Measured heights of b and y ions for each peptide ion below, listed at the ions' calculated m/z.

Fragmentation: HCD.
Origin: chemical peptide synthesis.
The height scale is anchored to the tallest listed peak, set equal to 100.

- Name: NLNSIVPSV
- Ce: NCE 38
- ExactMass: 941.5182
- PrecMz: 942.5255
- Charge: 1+
Peak m/z,I [%],assignment
205.12,7,y2+
228.13,100,b2+
302.17,30,y3+
342.18,21,b3+
401.24,3,y4+
429.21,35,b4+
542.29,3,b5+
$$$$

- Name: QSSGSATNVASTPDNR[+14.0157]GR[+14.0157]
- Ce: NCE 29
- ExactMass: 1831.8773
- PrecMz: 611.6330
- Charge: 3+
Peak m/z,I [%],assignment
216.10,18,b2+
265.66,22,y4++
303.13,4,b3+
371.70,7,y6++
422.23,4,y7++
465.74,18,y8++
501.26,74,y9++
530.32,9,y4+
550.79,26,y10++
607.82,60,y11++
658.34,100,y12++
693.86,77,y13++
737.37,32,y14++
742.40,2,y6+
765.88,48,y15++
809.40,95,y16++
852.92,38,y17++
$$$$

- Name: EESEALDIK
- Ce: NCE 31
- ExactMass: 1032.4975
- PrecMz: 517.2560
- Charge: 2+
Peak m/z,I [%],assignment
147.11,40,y1+
259.09,15,b2+
260.20,82,y2+
346.12,2,b3+
375.22,45,y3+
388.21,4,y7++
475.17,1,b4+
488.31,35,y4+
546.20,3,b5+
559.34,100,y5+
688.39,23,y6+
775.42,87,y7+
904.46,5,y8+
$$$$

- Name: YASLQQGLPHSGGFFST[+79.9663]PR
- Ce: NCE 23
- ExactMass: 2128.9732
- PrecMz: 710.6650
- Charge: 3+
Peak m/z,I [%],assignment
235.11,39,b2+
272.17,31,y2+
322.14,12,b3+
435.22,4,b4+
540.22,3,y4+
563.28,8,b5+
635.27,57,y11++
691.34,8,b6+
691.82,10,y12++
720.33,47,y13++
748.36,3,b7+
784.36,31,y14++
848.39,45,y15++
861.45,12,b8+
904.93,23,y16++
948.44,100,y17++
983.96,22,y18++
1269.54,5,y11+
$$$$

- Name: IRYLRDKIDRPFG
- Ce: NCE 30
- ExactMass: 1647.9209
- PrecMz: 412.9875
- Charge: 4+
Peak m/z,I [%],assignment
217.13,7,b3++
223.11,9,y2+
270.19,4,b2+
315.86,2,b7+++
320.16,13,y3+
351.72,4,b5++
352.69,4,y6++
353.55,10,b8+++
391.90,10,b9+++
409.24,57,b6++
416.74,9,y7++
433.26,5,b3+
443.93,35,b10+++
460.59,3,y11+++
473.29,100,b7++
476.28,46,b11+++
512.62,5,y12+++
525.30,24,b12+++
529.83,3,b8++
546.34,2,b4+
587.34,10,b9++
591.29,73,y5+
665.39,2,b10++
690.38,4,y11++
704.37,7,y6+
$$$$

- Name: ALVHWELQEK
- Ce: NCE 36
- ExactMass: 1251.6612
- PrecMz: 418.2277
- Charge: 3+
Peak m/z,I [%],assignment
147.11,59,y1+
185.13,26,b2+
259.15,6,y4++
276.16,45,y2+
404.21,33,y3+
485.24,62,y7++
517.30,69,y4+
607.34,5,b5+
646.34,55,y5+
832.42,100,y6+
969.48,14,y7+
$$$$

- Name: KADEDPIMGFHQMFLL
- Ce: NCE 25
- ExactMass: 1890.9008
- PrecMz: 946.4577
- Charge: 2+
Peak m/z,I [%],assignment
200.14,2,b2+
245.19,3,y2+
315.17,5,b3+
444.21,3,b4+
559.24,39,b5+
621.28,3,b11++
651.35,2,y5+
685.31,20,b12++
750.83,31,b13++
769.37,8,b7+
788.41,7,y6+
824.37,70,b14++
880.91,100,b15++
882.41,2,y15++
900.41,12,b8+
935.48,2,y7+
957.43,2,b9+
992.50,9,y8+
1104.50,4,b10+
1123.54,5,y9+
1241.56,4,b11+
1333.68,14,y11+
$$$$

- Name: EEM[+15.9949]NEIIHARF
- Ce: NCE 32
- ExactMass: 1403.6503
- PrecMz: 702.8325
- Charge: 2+
Peak m/z,I [%],assignment
166.09,26,y1+
259.09,9,b2+
322.19,17,y2+
393.22,31,y3+
530.28,100,y4+
573.79,19,y9++
620.29,6,b10++
643.37,89,y5+
649.21,10,b5+
756.45,64,y6+
885.49,25,y7+
999.54,42,y8+
1146.57,7,y9+
$$$$

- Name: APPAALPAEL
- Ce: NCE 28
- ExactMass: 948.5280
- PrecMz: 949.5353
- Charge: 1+
Peak m/z,I [%],assignment
169.10,6,b2+
261.14,2,y2+
266.15,7,b3+
337.19,14,b4+
408.22,24,b5+
429.23,29,y4+
521.31,100,b6+
542.32,10,y5+
618.36,4,b7+
689.40,4,b8+
781.45,4,y8+
818.44,9,b9+
878.50,7,y9+
$$$$

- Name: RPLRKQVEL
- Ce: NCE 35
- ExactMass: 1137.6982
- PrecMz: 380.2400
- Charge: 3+
Peak m/z,I [%],assignment
132.10,65,y1+
254.16,13,b2+
262.18,36,b4++
326.22,46,b5++
367.25,11,b3+
390.25,100,b6++
439.79,19,b7++
504.31,60,b8++
523.35,11,b4+
651.44,1,b5+
779.50,2,b6+
982.60,2,y8+
$$$$

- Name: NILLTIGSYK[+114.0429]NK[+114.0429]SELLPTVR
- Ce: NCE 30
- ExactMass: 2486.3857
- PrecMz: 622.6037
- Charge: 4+
Peak m/z,I [%],assignment
175.12,9,y1+
228.13,29,b2+
236.65,14,y4++
293.19,2,y5++
341.22,14,b3+
375.24,5,y3+
472.29,100,y4+
585.37,18,y5+
588.32,2,y13+++
635.86,3,y10++
672.71,3,b16+++
678.70,7,y16+++
698.46,14,y6+
716.40,4,y17+++
738.74,10,b18+++
756.93,7,y11++
827.50,14,y7+
838.46,11,y12++
881.98,6,y13++
895.48,3,b14++
910.49,35,y14++
914.53,14,y8+
967.03,14,y15++
1008.56,3,b16++
1017.55,21,y16++
$$$$

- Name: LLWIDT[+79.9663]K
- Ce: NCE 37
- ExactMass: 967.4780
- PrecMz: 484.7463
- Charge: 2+
Peak m/z,I [%],assignment
147.11,100,y1+
227.18,40,b2+
443.15,21,y3+
556.24,32,y4+
742.32,53,y5+
$$$$

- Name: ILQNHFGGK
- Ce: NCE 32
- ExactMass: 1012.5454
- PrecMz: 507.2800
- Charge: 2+
Peak m/z,I [%],assignment
147.11,7,y1+
204.13,9,y2+
227.18,32,b2+
261.16,22,y3+
355.23,6,b3+
394.20,16,y7++
408.22,35,y4+
450.74,96,y8++
469.28,1,b4+
545.28,33,y5+
606.34,5,b5+
659.33,62,y6+
787.38,100,y7+
810.43,2,b7+
867.45,3,b8+
900.47,60,y8+
$$$$